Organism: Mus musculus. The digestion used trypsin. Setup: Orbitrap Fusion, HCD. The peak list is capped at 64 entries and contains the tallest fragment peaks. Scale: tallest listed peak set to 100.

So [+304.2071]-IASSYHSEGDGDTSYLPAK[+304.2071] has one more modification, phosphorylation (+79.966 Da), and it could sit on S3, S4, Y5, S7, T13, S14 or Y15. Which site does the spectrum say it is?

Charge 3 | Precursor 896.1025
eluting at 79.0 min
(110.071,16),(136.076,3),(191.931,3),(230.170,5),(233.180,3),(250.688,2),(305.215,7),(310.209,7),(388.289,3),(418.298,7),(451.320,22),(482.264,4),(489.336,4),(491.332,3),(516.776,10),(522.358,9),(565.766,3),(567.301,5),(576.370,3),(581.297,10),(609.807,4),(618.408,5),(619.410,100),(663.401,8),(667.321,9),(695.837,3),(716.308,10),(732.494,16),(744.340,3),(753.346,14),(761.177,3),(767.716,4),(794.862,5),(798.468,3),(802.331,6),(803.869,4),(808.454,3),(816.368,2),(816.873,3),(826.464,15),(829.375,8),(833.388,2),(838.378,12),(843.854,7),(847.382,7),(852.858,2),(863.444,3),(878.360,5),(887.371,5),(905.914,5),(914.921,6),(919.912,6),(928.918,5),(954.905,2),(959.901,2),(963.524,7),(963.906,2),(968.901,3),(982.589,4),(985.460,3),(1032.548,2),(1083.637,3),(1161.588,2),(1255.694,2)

The position is S7, as in [+304.2071]-IASSYHS[+79.9663]EGDGDTSYLPAK[+304.2071]. Ion(s) b6²⁺ at 482.264, b5 at 826.464 and b6 at 963.524: match for S7, no match for Y5. For b4 at 663.401, b5 at 826.464 and b6 at 963.524, S7 gives a match and placement on S4 gives none. Placement on S7 fits b4 at 663.401, b5 at 826.464 and b6 at 963.524; placement on S3 does not.

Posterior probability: 99%
Fragment annotation: 619.410 is y3, 451.320 is y1, 110.071 is Imm-H, 732.494 is y4, 826.464 is b5, 753.346 is b12-H3PO4²⁺, 516.776 is b7-H3PO4²⁺, 581.297 is b8-H3PO4²⁺, 716.308 is b10²⁺, 522.358 is y2, 667.321 is b10-H3PO4²⁺, 663.401 is b4, 418.298 is b1, 843.854 is b13-H2O²⁺, 847.382 is b14-H3PO4²⁺, 305.215 is whole tag, 963.524 is b6, 310.209 is y3²⁺, 802.331 is b12²⁺, 887.371 is b14-H2O²⁺, 928.918 is b15-H3PO4²⁺, 489.336 is b2, 982.589 is y6, 609.807 is b9-H3PO4²⁺, 482.264 is b6²⁺, 803.869 is b13-H3PO4²⁺, 808.454 is b5-H2O, 576.370 is b3, 968.901 is b15-H2O²⁺, 136.076 is Imm-Y, 565.766 is b7²⁺, 798.468 is a5, 695.837 is b11-H3PO4²⁺, 1083.637 is y7, 863.444 is p-H3PO4³⁺, 985.460 is b16-H3PO4²⁺, 852.858 is b13²⁺, 1032.548 is b7-H3PO4, 1161.588 is b8-H3PO4, 1255.694 is y9